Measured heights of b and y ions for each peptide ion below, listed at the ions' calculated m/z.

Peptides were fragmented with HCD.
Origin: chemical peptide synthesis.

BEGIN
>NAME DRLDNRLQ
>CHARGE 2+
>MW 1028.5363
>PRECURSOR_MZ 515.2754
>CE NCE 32
147.076	150 "y1"
260.160	50 "y2"
272.135	90 "b2"
379.711	30 "y6++"
385.219	90 "b3"
385.699	280 "b6++"
416.262	20 "y3"
442.241	100 "b7++"
457.762	999 "y7++"
500.246	450 "b4"
530.305	480 "y4"
614.289	50 "b5"
645.331	160 "y5"
758.416	260 "y6"
END

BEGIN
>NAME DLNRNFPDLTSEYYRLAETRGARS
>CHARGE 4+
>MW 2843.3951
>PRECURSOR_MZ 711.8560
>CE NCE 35
229.118	67 "b2"
324.183	999 "y6++"
390.210	33 "y4"
481.588	100 "y12+++"
613.305	100 "b5"
624.990	266 "y16+++"
690.341	666 "b17+++"
695.684	166 "y18+++"
760.374	133 "b6"
972.453	133 "b8"
1085.537	67 "b9"
1099.529	133 "b18++"
END

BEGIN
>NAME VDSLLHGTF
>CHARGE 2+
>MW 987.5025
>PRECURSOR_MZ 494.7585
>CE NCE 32
166.086	490 "y1"
215.103	779 "b2"
302.135	120 "b3"
461.214	999 "y4"
574.298	360 "y5"
687.382	110 "y6"
722.383	70 "b7"
774.414	649 "y7"
889.441	779 "y8"
END

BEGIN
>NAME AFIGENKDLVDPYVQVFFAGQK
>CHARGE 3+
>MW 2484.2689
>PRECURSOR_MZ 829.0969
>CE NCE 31
147.113	110 "y1"
219.113	599 "b2"
275.171	70 "y2"
332.197	519 "b3"
349.187	20 "y6++"
389.218	40 "b4"
403.230	450 "y4"
438.217	40 "b8++"
494.759	40 "b9++"
512.285	10 "y9++"
518.261	60 "b5"
550.298	529 "y5"
601.806	150 "b11++"
632.304	60 "b6"
642.343	290 "y11++"
650.333	230 "b12++"
697.367	999 "y6"
699.856	20 "y12++"
731.864	40 "b13++"
760.399	70 "b7"
781.398	10 "b14++"
796.435	809 "y7"
845.428	20 "b15++"
875.426	330 "b8"
894.962	20 "b16++"
924.494	949 "y8"
927.493	30 "y16++"
984.515	190 "y17++"
988.510	430 "b9"
1023.562	639 "y9"
1077.549	20 "y19++"
1087.578	320 "b10"
1134.089	20 "y20++"
1186.625	220 "y10"
1202.605	839 "b11"
1283.678	380 "y11"
1398.705	140 "y12"
1462.721	80 "b13"
1497.774	20 "y13"
1561.790	40 "b14"
1610.858	20 "y14"
END

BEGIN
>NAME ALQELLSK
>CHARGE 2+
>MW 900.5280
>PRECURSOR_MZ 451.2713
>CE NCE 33
147.113	285 "y1"
185.128	459 "b2"
234.145	826 "y2"
313.187	153 "b3"
347.229	601 "y3"
359.211	41 "y6++"
415.753	41 "y7++"
555.314	10 "b5"
589.356	999 "y5"
717.414	979 "y6"
830.498	82 "y7"
END

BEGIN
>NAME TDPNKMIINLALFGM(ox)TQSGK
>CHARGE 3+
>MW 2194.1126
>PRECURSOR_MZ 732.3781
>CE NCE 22
204.134	133 "y2"
217.082	200 "b2"
291.166	200 "y3"
419.225	67 "y4"
436.203	266 "y8++"
492.745	200 "y9++"
514.266	266 "b9++"
520.273	200 "y5"
528.263	133 "y10++"
556.273	67 "b5"
570.808	599 "b10++"
606.326	932 "b11++"
662.868	333 "b12++"
667.308	133 "y6"
698.369	133 "y13++"
724.329	866 "y7"
736.403	133 "b13++"
800.397	133 "b7"
838.431	67 "b15++"
871.398	999 "y8"
888.955	67 "b16++"
913.481	133 "b8"
952.984	67 "b17++"
984.482	533 "y9"
990.026	266 "y18++"
1027.524	200 "b9"
1047.540	67 "y19++"
1055.519	200 "y10"
1211.645	200 "b11"
1324.729	67 "b12"
END

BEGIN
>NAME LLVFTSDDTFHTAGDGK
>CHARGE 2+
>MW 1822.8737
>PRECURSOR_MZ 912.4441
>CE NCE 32
147.113	20 "y1"
204.134	160 "y2"
227.175	999 "b2"
319.161	30 "y3"
326.244	270 "b3"
376.183	90 "y4"
447.220	120 "y5"
473.312	20 "b4"
548.267	180 "y6"
574.360	20 "b5"
625.768	60 "y12++"
676.292	110 "y13++"
685.326	240 "y7"
749.826	150 "y14++"
799.360	70 "y15++"
832.395	70 "y8"
855.902	20 "y16++"
933.442	120 "y9"
1048.469	120 "y10"
1163.496	120 "y11"
1250.528	290 "y12"
1276.621	10 "b11"
1351.576	310 "y13"
1377.668	10 "b12"
1498.645	230 "y14"
1597.713	80 "y15"
1620.754	10 "b15"
END

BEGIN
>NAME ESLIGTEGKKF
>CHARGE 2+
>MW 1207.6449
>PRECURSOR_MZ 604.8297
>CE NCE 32
166.086	150 "y1"
217.082	200 "b2"
294.181	130 "y2"
330.166	240 "b3"
383.708	40 "y7++"
422.276	40 "y3"
440.250	80 "y8++"
443.250	50 "b4"
479.298	130 "y4"
496.792	90 "y9++"
522.290	40 "b10++"
540.308	60 "y10++"
601.319	240 "b6"
608.340	80 "y5"
709.388	120 "y6"
766.409	999 "y7"
879.493	360 "y8"
992.578	70 "y9"
1043.573	20 "b10"
1079.609	20 "y10"
END

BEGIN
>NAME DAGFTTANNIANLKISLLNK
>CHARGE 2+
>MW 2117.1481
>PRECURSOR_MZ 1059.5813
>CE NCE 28
147.113	260 "y1"
187.071	120 "b2"
244.093	509 "b3"
261.156	569 "y2"
374.240	699 "y3"
391.161	200 "b4"
487.324	190 "y4"
492.209	240 "b5"
574.356	999 "y5"
593.257	210 "b6"
664.294	170 "b7"
687.440	559 "y6"
727.938	100 "y13++"
763.457	170 "y14++"
813.981	320 "y15++"
815.535	420 "y7"
864.504	589 "y16++"
892.380	150 "b9"
928.619	200 "y8"
929.507	140 "b18++"
938.039	230 "y17++"
966.549	370 "y18++"
1002.068	430 "y19++"
1005.464	310 "b10"
1042.662	340 "y9"
1076.501	90 "b11"
1113.699	779 "y10"
1226.783	220 "y11"
1303.628	130 "b13"
1454.869	190 "y13"
END

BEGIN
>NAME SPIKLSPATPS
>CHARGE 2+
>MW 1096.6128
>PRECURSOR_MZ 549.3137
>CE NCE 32
185.092	50 "b2"
203.103	999 "y2"
298.176	30 "b3"
304.150	50 "y3"
362.224	10 "b7++"
426.271	40 "b4"
448.266	20 "b9++"
472.240	10 "y5"
496.792	20 "b10++"
539.355	80 "b5"
626.387	110 "b6"
794.477	90 "b8"
800.451	10 "y8"
895.525	250 "b9"
END

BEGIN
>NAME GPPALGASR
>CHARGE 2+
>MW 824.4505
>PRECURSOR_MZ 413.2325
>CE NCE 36
155.081	320 "b2"
175.119	110 "y1"
252.134	60 "b3"
262.151	20 "y2"
323.171	30 "b4"
333.188	20 "y3"
336.195	20 "y7++"
384.722	10 "y8++"
390.210	170 "y4"
503.294	150 "y5"
574.331	180 "y6"
671.383	999 "y7"
END

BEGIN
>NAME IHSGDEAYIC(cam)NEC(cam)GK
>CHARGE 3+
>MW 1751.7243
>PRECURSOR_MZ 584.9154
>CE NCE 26
147.113	20 "y1"
204.134	50 "y2"
251.150	40 "b2"
320.140	20 "b6++"
355.659	40 "b7++"
364.165	90 "y3"
384.144	150 "y6++"
437.190	90 "b8++"
440.686	210 "y7++"
493.208	70 "y4"
493.733	20 "b9++"
510.231	40 "b5"
522.218	60 "y8++"
607.250	280 "y5"
639.273	130 "b6"
710.310	729 "b7"
767.281	999 "y6"
873.374	799 "b8"
880.365	430 "y7"
986.458	130 "b9"
1043.428	70 "y8"
END

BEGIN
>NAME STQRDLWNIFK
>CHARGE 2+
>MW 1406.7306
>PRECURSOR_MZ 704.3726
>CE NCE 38
147.113	330 "y1"
189.087	30 "b2"
294.181	390 "y2"
351.182	10 "b6++"
407.265	40 "y3"
444.222	50 "b7++"
473.247	50 "b4"
501.244	110 "b8++"
521.308	30 "y4"
557.786	20 "b9++"
588.274	200 "b5"
701.358	290 "b6"
707.388	10 "y5"
887.437	320 "b7"
1001.480	999 "b8"
1114.564	110 "b9"
1261.632	30 "b10"
END